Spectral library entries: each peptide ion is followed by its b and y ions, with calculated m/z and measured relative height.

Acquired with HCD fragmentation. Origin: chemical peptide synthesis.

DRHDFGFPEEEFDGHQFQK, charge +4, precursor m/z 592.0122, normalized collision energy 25
147.113/79 <y1>
262.614/62 <b4++>
336.148/65 <b5++>
364.659/268 <b6++>
372.693/83 <y6++>
422.240/23 <y3>
438.193/326 <b7++>
486.720/27 <b8++>
497.556/719 <y12+++>
503.741/48 <y8++>
524.221/102 <b4>
546.579/45 <y13+++>
550.298/37 <y4>
551.241/47 <b9++>
568.262/37 <y9++>
615.762/40 <b10++>
632.783/86 <y10++>
671.290/47 <b5>
680.284/33 <b11++>
697.305/107 <y11++>
728.311/274 <b6>
744.379/65 <y6>
745.831/1000 <y12++>
819.365/38 <y13++>
847.876/57 <y14++>
859.406/28 <y7>
875.379/406 <b7>
1006.474/42 <y8>
1264.559/18 <y10>

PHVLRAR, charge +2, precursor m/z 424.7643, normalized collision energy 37
175.119/487 <y1>
235.119/1000 <b2>
334.187/98 <b3>
376.238/819 <y6++>
515.341/119 <y4>
603.373/123 <b5>
614.410/251 <y5>

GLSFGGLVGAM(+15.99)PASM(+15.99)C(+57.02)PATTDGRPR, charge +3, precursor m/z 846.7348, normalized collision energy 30
171.113/303 <b2>
175.119/112 <y1>
243.151/43 <y4++>
258.145/312 <b3>
272.172/90 <y2>
405.213/26 <b4>
462.235/111 <b5>
485.294/478 <y4>
485.757/63 <y9++>
519.256/56 <b6>
565.772/35 <y10++>
600.321/64 <y5>
632.340/95 <b7>
682.806/39 <y12++>
766.851/569 <y14++>
875.887/125 <y16++>
904.398/1000 <y17++>
953.932/694 <y18++>
970.506/64 <y9>
1010.474/96 <y19++>
1038.985/241 <y20++>
1067.495/572 <y21++>
1141.030/88 <y22++>
1184.546/96 <y23++>

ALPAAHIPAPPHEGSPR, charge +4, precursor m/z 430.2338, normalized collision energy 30
175.119/16 <y1>
185.128/208 <b2>
341.667/125 <y6++>
348.846/88 <y10+++>
390.193/119 <y7++>
416.225/114 <y4>
432.227/14 <y12+++>
438.720/1000 <y8++>
455.906/28 <y13+++>
474.238/65 <y9++>
479.585/11 <y14+++>
511.936/137 <y15+++>
522.765/197 <y10++>
545.268/162 <y5>
561.314/11 <b6>
579.307/54 <y11++>
682.327/91 <y6>
779.379/231 <y7>
876.432/111 <y8>
947.469/17 <y9>
1044.522/91 <y10>